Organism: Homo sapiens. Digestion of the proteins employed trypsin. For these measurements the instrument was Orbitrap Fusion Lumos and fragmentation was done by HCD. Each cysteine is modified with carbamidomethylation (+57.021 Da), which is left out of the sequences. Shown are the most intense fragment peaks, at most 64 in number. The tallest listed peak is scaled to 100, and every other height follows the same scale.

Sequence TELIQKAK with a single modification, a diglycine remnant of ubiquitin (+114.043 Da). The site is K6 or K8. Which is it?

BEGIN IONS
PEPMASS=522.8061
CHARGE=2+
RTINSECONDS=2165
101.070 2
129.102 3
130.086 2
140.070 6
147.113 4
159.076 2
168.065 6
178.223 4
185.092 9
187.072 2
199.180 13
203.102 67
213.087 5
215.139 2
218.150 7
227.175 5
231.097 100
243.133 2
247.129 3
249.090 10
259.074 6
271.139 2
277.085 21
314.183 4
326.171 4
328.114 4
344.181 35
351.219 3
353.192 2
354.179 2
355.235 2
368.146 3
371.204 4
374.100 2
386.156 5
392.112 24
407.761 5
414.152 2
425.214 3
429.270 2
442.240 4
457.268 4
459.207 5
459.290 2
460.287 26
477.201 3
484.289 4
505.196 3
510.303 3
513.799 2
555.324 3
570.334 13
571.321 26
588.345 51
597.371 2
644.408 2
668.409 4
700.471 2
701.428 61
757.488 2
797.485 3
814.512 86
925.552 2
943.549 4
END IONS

The modified site is K6, giving TELIQK[GG]AK. Supporting ion data: y1 at 147.113 and y2 at 218.150. Fit: K6, not K8.

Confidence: 99%
Ion assignments:
immonium Q	101.070
y1-H2O	129.102
y1-NH3	130.086
y1	147.113
LI-CO internal	199.180
a2	203.102
b2-H2O	213.087
EL-CO internal	215.139
y2	218.150
LI internal	227.175
b2	231.097
EL internal	243.133
K[GG]A internal	314.183
b3-H2O	326.171
b3	344.181
y5 2+	351.219
LIQ internal	355.235
QK[GG] internal	371.204
y6 2+	407.761
a4	429.270
QK[GG]A internal	442.240
b4	457.268
y3	460.287
IQK[GG] internal	484.289
parent-H2O 2+	513.799
IQK[GG]A internal	555.324
y4-H2O	570.334
y4-NH3	571.321
y4	588.345
LIQK[GG] internal	597.371
y5	701.428
y6-NH3	797.485
y6	814.512
y7-H2O	925.552
y7	943.549